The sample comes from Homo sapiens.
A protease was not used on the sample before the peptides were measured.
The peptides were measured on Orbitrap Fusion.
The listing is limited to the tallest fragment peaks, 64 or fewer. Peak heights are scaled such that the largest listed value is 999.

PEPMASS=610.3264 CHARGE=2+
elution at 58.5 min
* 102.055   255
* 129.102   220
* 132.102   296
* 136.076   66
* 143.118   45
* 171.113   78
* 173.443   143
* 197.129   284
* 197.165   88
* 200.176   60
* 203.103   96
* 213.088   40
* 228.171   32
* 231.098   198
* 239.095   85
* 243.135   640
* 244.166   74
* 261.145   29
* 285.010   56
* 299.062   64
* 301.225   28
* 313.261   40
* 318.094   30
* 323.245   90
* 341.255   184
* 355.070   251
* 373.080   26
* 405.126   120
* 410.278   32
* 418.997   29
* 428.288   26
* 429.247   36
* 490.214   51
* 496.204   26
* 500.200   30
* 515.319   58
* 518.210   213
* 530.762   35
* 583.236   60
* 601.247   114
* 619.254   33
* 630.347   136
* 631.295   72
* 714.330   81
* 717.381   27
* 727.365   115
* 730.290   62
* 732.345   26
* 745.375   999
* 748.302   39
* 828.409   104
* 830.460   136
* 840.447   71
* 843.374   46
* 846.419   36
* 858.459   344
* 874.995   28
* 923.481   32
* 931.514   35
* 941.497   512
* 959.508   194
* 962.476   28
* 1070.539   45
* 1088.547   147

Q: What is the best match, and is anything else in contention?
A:
1) KVISSDDLTEL: firm

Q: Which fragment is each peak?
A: 132.10 [y1 +L] | 261.15 [y2 +E] | 228.17 [b2 +KV] | 341.26 [b3 +I] | 428.29 [b4 +S] | 515.32 [b5 +S] | 630.35 [b6 +D] | 745.38 [b7 +D] | 858.46 [b8 +L] | 959.51 [b9 +T] | 1088.55 [b10 +E] | 243.14 [y2-H2O] | 323.25 [b3-H2O] | 410.28 [b4-H2O] | 727.37 [b7-H2O] | 840.45 [b8-H2O] | 941.50 [b9-H2O] | 1070.54 [b10-H2O] | 200.18 [a2] | 313.26 [a3] | 717.38 [a7] | 830.46 [a8] | 931.51 [a9] | 203.10 [int TE-CO] | 213.09 [int TE-H2O] | 231.10 [int TE] | 318.09 [int SDD] | 405.13 [int SSDD] | 102.06 [imm. E]

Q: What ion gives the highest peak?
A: m/z 745.375 is labelled b7, which refers to the first 7 residues (KVISSDD), charge 1+.

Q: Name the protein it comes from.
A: Calpain-6 (CAPN6, Q9Y6Q1), residues 631 to 641.

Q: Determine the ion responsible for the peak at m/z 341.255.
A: The peak at m/z 341.255 is assigned to b3, which represents the first 3 residues (KVI), charge 1+.